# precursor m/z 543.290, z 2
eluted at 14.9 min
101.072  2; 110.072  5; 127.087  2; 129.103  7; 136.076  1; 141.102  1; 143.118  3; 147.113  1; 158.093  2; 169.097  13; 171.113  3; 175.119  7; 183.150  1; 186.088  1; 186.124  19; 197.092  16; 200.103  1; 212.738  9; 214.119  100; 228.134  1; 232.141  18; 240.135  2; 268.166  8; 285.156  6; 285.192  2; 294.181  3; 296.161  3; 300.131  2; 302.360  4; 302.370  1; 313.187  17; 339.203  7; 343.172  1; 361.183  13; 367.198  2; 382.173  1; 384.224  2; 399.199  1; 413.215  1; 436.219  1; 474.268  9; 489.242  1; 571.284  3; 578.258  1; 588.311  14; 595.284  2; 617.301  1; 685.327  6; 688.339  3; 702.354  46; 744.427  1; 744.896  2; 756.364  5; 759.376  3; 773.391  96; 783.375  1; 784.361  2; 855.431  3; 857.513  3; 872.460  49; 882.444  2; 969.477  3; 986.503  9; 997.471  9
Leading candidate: VNVANNIEGR
Probability correct: 99%
Modifications: none; Chemical formula: C44H76N16O16; Monoisotopic mass: 1084.5625 Da; Explained intensity: 82%; Backbone bonds with an ion: 9 of 9; Order not fixed by the main ion series: none
What each peak is: 143.118 = internal-VA-CO, 158.093 = y(1)-NH3, 171.113 = internal-VA, 175.119 = y(1), 186.088 = internal-AN, 186.124 = a(2), 197.092 = b(2)-NH3, 214.119 = b(2), 228.134 = internal-NI, 232.141 = y(2), 285.156 = internal-NVA, 285.192 = a(3), 296.161 = b(3)-NH3, 300.131 = internal-ANN, 313.187 = b(3), 343.172 = y(3)-H2O, 361.183 = y(3), 367.198 = b(4)-NH3, 384.224 = b(4), 399.199 = internal-NVAN, 413.215 = internal-ANNI, 474.268 = y(4), 571.284 = y(5)-NH3, 588.311 = y(5), 595.284 = b(6)-NH3, 685.327 = y(6)-NH3, 702.354 = y(6), 756.364 = y(7)-NH3, 773.391 = y(7), 855.431 = y(8)-NH3, 872.460 = y(8), 969.477 = y(9)-NH3, 986.503 = y(9)

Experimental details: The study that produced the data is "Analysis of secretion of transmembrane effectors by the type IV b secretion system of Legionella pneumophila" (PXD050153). The sample analysed here came from Legionella pneumophila. The proteins underwent trypsin digestion. Tandem mass spectra were obtained on Q Exactive by means of HCD fragmentation.